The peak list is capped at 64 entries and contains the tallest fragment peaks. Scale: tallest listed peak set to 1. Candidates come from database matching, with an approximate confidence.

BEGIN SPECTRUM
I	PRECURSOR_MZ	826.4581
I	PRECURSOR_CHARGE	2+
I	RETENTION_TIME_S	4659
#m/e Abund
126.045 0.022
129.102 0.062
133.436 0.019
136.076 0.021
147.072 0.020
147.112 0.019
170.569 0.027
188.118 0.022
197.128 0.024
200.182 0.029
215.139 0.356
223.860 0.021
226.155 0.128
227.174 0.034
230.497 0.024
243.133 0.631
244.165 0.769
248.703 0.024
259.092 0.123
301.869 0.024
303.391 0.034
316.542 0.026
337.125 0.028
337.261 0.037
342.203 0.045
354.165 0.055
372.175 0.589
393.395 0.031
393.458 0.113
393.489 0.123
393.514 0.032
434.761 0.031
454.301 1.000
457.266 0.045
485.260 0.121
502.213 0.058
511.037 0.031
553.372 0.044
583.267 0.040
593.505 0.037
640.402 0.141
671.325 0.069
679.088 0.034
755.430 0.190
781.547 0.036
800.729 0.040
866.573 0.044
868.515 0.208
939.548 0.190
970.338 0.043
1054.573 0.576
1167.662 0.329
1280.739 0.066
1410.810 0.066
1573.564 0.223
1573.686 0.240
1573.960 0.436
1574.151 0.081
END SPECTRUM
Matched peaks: 147.112 -> y(1), 244.165 -> y(2), 454.301 -> y(4), 553.372 -> y(5), 640.402 -> y(6), 755.430 -> y(7), 868.515 -> y(8), 434.761 -> y(8)++, 939.548 -> y(9), 1054.573 -> y(10), 1167.662 -> y(11), 1280.739 -> y(12), 243.133 -> b(2), 372.175 -> b(3), 485.260 -> b(4), 129.102 -> y(1)-H2O, 226.155 -> y(2)-H2O, 354.165 -> b(3)-H2O, 215.139 -> a(2), 457.266 -> a(4), 197.128 -> VP internal, 227.174 -> LL internal, 259.092 -> EE internal, 342.203 -> LLD internal
Leading candidate: IEELLDAIDSVPLPK
Est. probability: 99%
Elemental formula: C75H126N16O25
Theoretical neutral mass: 1650.9080 Da
Matched intensity: 73%
Bond coverage: 12 of 14
Observed mass: 1650.902 Da
Order not fixed by the main ion series: I1-E2, P12-L13

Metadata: The sample was taken from Schistosoma mansoni. The sample: material: esophageal fragment of adult worm; time: adult, 45 days after mouse infection. The protease used was trypsin. The instrument in this experiment was Q Exactive HF.